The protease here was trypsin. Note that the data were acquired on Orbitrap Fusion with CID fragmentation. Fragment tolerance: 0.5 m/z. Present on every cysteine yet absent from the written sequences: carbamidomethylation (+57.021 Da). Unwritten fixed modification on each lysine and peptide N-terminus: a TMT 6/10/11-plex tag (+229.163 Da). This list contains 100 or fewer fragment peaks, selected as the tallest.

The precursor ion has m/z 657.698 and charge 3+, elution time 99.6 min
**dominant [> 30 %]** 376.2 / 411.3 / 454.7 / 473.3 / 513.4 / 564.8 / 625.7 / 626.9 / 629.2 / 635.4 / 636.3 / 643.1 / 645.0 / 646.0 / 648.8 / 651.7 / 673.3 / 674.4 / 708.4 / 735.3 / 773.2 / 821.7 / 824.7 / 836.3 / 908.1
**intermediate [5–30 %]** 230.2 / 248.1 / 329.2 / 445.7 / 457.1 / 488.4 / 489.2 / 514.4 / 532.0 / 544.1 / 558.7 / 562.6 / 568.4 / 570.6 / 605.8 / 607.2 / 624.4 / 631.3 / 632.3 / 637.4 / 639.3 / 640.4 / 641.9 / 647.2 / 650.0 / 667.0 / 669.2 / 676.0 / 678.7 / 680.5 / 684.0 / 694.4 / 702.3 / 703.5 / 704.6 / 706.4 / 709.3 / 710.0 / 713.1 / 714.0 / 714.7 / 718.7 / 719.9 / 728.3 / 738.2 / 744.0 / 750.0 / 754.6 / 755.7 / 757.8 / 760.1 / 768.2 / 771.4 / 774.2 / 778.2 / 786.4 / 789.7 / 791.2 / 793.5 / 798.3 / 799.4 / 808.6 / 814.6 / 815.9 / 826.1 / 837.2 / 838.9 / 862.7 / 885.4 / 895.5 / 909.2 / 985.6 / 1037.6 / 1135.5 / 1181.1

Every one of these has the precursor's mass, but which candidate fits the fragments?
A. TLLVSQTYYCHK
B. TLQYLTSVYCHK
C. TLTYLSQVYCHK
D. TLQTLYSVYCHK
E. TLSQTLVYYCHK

TLTYLSQVYCHK (C).

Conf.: 0.99
Ion assignments: y1 (376.2), b6++ (454.7), y2 (513.4), y2 isotope (514.4), b8++ (568.4), y8++ (632.3), prec-H2O+++ (651.7), y3 (673.3), b4 (708.4), b4 isotope (709.3), y9++ (714.0), b11++ (798.3), y4 (836.3), y4 isotope (837.2), b8 (1135.5)